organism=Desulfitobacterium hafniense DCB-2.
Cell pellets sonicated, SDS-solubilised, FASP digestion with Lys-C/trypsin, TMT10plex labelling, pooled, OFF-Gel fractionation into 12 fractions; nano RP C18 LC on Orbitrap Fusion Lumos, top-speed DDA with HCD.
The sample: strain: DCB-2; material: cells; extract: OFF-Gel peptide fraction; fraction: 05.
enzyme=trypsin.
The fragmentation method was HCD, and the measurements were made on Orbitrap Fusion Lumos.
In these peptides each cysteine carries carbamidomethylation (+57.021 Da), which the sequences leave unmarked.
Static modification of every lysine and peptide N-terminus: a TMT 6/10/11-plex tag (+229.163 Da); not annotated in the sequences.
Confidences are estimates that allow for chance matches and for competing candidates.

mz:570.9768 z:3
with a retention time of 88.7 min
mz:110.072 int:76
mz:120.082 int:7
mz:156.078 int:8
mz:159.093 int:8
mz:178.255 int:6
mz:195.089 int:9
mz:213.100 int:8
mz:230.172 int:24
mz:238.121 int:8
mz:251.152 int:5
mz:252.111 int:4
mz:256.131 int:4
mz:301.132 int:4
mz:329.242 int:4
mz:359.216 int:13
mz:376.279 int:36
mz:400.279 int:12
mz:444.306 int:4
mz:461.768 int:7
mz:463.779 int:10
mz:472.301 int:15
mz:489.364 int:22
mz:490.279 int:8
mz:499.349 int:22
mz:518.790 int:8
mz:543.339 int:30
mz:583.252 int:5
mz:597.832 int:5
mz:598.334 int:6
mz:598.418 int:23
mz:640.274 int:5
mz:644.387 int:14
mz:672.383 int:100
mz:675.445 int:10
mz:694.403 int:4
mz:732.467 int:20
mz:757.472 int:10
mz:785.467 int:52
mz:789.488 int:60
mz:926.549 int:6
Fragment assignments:
156.078	y1 +H
213.100	y2 +G
583.252	y6
640.274	y7 +G
329.242	b1 +V
400.279	b2 +A
499.349	b3 +V
598.418	b4 +V
195.089	y2-H2O
238.121	PGT-H2O internal
256.131	PGT internal
110.072	imm. H
120.082	imm. F
230.172	intact tag
Peptide: VAVVPGTAFGPSGEGH, probability 99%
Monoisotopic mass: 1709.8940 Da
Mass error: +8.5 ppm
Explained intensity: 31%
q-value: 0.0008
Taxon: Desulfitobacterium hafniense